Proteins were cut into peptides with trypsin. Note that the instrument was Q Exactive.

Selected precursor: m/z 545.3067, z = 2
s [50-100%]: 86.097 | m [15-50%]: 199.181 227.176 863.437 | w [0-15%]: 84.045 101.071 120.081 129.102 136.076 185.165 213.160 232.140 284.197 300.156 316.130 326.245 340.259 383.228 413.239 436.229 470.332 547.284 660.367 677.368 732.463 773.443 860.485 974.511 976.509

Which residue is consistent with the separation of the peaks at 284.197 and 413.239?
gap=129.042; residue=glutamate (E); residue mass=129.043

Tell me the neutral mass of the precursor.
1088.599 Da = 2 × (m/z − 1.00728).

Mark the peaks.
L/I immonium (86.097); a2 (199.181); y7 (863.437); b2 (227.176); Q immonium (101.071); E-18 immonium (84.045); F immonium (120.081); b3 (284.197); y5 (677.368); int LGE (300.156); b4 (413.239); y3 (436.229)

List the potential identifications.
{"ILGEQLNFR": "99%"}

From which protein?
NADH:flavin oxidoreductase/NADH oxidase N-terminal domain-containing protein (CELE_F17A9.4, O16214), residues 16 to 24.